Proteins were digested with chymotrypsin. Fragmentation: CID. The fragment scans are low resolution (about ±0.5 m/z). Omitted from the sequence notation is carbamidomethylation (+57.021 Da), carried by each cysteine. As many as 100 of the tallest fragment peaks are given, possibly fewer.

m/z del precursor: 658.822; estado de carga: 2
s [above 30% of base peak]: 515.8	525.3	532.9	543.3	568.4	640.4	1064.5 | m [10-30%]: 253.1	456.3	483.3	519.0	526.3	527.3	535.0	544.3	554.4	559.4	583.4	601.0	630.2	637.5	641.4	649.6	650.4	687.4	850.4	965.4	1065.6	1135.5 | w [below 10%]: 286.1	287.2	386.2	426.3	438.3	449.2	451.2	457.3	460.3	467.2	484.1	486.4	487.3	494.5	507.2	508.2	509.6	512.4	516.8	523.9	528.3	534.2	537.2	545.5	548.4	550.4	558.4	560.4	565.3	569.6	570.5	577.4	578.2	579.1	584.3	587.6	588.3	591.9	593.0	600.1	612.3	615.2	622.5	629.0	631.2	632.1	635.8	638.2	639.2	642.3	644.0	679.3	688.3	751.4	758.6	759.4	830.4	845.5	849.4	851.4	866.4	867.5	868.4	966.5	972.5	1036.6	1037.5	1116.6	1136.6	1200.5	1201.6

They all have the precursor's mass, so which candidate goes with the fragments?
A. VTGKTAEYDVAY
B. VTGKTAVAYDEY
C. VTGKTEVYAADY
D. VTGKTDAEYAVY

The answer is VTGKTAEYDVAY, option A.

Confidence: very high, 99%
Ion assignments: 253.1 (y2); 386.2 (b4); 449.2 (y4-H2O); 467.2 (y4); 483.3 (b9^2); 487.3 (b5); 532.9 (b10^2); 558.4 (b6); 568.4 (b11^2); 612.3 (y5-H2O); 630.2 (y5); 631.2 (y5 isotope); 649.6 (prec-H2O^2); 687.4 (b7); 688.3 (b7 isotope); 759.4 (y6); 830.4 (y7); 850.4 (b8); 851.4 (b8 isotope); 965.4 (b9); 966.5 (b9 isotope); 1036.6 (a10); 1064.5 (b10); 1065.6 (b10 isotope); 1116.6 (y10); 1135.5 (b11); 1136.6 (b11 isotope); 1200.5 (y11-NH3); 1201.6 (y11-NH3 isotope)